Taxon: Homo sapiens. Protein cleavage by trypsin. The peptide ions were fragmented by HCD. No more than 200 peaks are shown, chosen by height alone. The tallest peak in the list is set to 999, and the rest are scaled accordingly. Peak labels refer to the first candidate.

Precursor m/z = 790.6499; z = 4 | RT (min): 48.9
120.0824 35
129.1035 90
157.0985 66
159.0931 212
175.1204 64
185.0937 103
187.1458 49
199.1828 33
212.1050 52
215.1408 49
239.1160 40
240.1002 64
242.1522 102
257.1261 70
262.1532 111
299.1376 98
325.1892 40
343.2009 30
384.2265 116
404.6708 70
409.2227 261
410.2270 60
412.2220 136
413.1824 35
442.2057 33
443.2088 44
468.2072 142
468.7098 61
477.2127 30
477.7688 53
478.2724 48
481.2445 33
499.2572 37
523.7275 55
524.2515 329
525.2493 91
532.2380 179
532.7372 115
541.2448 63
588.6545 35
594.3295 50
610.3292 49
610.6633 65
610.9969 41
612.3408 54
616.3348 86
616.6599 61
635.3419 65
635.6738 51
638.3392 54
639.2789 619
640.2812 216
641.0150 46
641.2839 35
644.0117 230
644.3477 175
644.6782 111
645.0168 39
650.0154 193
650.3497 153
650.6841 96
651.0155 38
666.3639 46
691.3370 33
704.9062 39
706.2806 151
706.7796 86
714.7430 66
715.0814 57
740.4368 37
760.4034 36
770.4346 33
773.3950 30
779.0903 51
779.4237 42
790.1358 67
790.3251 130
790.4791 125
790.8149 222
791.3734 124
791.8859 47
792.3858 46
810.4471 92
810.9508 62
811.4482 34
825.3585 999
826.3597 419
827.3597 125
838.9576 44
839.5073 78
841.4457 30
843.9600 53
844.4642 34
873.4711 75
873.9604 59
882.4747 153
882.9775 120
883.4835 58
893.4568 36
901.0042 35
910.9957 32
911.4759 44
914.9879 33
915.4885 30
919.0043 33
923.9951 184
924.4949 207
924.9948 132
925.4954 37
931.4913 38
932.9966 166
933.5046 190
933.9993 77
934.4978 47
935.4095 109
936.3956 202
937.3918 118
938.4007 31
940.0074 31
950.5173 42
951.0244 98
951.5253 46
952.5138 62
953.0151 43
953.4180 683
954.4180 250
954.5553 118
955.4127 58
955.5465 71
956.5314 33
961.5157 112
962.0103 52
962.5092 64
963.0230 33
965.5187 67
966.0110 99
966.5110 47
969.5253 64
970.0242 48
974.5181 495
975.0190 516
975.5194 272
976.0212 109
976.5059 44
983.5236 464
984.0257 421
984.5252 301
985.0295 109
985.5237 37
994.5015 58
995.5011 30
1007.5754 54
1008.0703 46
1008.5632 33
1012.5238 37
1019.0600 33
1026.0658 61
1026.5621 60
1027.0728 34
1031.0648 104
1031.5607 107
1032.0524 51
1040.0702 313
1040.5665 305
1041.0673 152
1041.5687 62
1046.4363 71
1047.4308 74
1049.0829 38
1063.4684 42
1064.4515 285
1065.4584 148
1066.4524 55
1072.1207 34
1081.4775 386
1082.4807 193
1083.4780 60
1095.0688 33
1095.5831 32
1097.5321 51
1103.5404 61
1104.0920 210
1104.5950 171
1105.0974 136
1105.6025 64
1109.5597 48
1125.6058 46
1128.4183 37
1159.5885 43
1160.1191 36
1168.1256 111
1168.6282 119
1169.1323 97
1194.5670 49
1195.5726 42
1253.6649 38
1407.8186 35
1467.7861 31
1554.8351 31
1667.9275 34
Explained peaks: 175.1204 is y1 | 262.1532 is y2 | 409.2227 is y3 | 524.2515 is y4 | 639.2789 is y5 | 825.3585 is y6 | 413.1824 is y6^2 | 953.4180 is y7 | 477.2127 is y7^2 | 1081.4775 is y8 | 541.2448 is y8^2 | 1194.5670 is y9 | 1103.5404 is y19^2 | 185.0937 is b2 | 299.1376 is b3 | 412.2220 is b4 | 499.2572 is b5 | 612.3408 is b6 | 740.4368 is b7 | 839.5073 is b8 | 477.7688 is b9^2 | 1407.8186 is b13 | 810.4471 is b15^2 | 838.9576 is b16^2 | 882.4747 is b17^2 | 588.6545 is b17^3 | 932.9966 is b18^2 | 983.5236 is b19^2 | 1040.0702 is b20^2 | 1104.0920 is b21^2 | 1168.1256 is b22^2 | 779.0903 is b22^3 | 404.6708 is y6-NH3^2 | 935.4095 is y7-H2O | 936.3956 is y7-NH3 | 468.2072 is y7-H2O^2 | 1063.4684 is y8-H2O | 1064.4515 is y8-NH3 | 532.2380 is y8-H2O^2 | 481.2445 is b5-H2O | 594.3295 is b6-H2O | 873.4711 is b17-H2O^2 | 873.9604 is b17-NH3^2 | 923.9951 is b18-H2O^2 | 974.5181 is b19-H2O^2 | 1031.0648 is b20-H2O^2 | 157.0985 is a2 | 384.2265 is a4 | 187.1458 is TL-CO internal | 212.1050 is PN internal | 215.1408 is TL internal | 242.1522 is LQ internal | 257.1261 is QQ internal | 325.1892 is PNI internal | 343.2009 is KVD internal | 443.2088 is QQW internal | 666.3639 is PTRVPD internal | 120.0824 is Imm-F | 159.0931 is Imm-W | 410.2270 is y3 iso1 | 468.7098 is y7-H2O^2 iso1 | 478.2724 is b9^2 iso1 | 532.7372 is y8-H2O^2 iso1 | 640.2812 is y5 iso1 | 641.2839 is y5 iso2 | 779.4237 is b22^3 iso1 | 810.9508 is b15^2 iso1 | 811.4482 is b15^2 iso2 | 826.3597 is y6 iso1 | 827.3597 is y6 iso2 | 882.9775 is b17^2 iso1 | 883.4835 is b17^2 iso2 | 924.4949 is b18-H2O^2 iso1 | 924.9948 is b18-H2O^2 iso2 | 925.4954 is b18-H2O^2 iso3 | 933.5046 is b18^2 iso1 | 933.9993 is b18^2 iso2 | 934.4978 is b18^2 iso3 | 937.3918 is y7-NH3 iso1 | 938.4007 is y7-NH3 iso2 | 954.4180 is y7 iso1 | 975.0190 is b19-H2O^2 iso1 | 975.5194 is b19-H2O^2 iso2 | 976.0212 is b19-H2O^2 iso3 | 984.0257 is b19^2 iso1 | 984.5252 is b19^2 iso2 | 985.0295 is b19^2 iso3 | 1031.5607 is b20-H2O^2 iso1 | 1040.5665 is b20^2 iso1 | 1041.0673 is b20^2 iso2 | 1041.5687 is b20^2 iso3 | 1065.4584 is y8-NH3 iso1 | 1066.4524 is y8-NH3 iso2 | 1082.4807 is y8 iso1 | 1083.4780 is y8 iso2 | 1104.5950 is b21^2 iso1 | 1105.0974 is b21^2 iso2 | 1105.6025 is b21^2 iso3 | 1168.6282 is b22^2 iso1 | 1169.1323 is b22^2 iso2 | 1195.5726 is y9 iso1
Best hit: SPNISLKVDPTRVPDGSTTLQQWDDFSR 99%
Modified residues: none; Bonds covered: 22 of 27; Neutral mass: 3158.570 Da; Order not shown by the fragments: S1-P2, P10-V13, P14-D15